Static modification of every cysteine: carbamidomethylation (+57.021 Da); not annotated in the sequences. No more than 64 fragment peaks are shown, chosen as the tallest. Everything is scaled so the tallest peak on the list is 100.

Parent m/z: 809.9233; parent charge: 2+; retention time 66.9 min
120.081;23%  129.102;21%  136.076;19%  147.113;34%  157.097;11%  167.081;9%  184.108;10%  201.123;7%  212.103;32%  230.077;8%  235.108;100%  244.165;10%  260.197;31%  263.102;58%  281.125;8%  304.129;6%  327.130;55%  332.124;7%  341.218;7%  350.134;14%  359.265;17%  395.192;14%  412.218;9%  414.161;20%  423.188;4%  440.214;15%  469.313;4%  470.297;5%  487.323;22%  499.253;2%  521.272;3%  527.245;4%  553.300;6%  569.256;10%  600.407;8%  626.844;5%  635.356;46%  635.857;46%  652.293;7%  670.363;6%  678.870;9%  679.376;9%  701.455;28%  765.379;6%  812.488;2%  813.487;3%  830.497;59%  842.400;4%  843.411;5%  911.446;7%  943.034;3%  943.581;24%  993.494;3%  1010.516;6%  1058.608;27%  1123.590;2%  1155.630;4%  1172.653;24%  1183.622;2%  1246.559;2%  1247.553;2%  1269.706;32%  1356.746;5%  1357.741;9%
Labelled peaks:
147.113	y1
260.197	y2
359.265	y3
487.323	y4
600.407	y5
701.455	y6
830.497	y7
943.581	y8
1058.608	y9
1172.653	y10
1269.706	y11
635.356	y11++
1356.746	y12
678.870	y12++
263.102	b2
350.134	b3
129.102	y1-H2O
469.313	y4-H2O
470.297	y4-NH3
812.488	y7-H2O
1155.630	y10-NH3
626.844	y11-NH3++
670.363	y12-NH3++
332.124	b3-H2O
235.108	a2
184.108	internal PN-CO
212.103	internal PN
230.077	internal ND
327.130	internal PND
341.218	internal IQV
414.161	internal SPND
440.214	internal PNDI
569.256	internal PNDIE
120.081	imm. F
635.857	y11++ isotope
679.376	y12++ isotope
Match: DFSPNDIETIQVLK
Estimated probability: 0.99
PTMs: none; Chemical formula: C72H115N17O25; Theoretical neutral mass: 1617.8250 Da; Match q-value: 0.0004; Measured neutral mass: 1617.832 Da; Order not shown by the fragments: D1-F2

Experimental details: Proteins were subjected to digestion with trypsin. For these measurements the instrument was Q Exactive HF.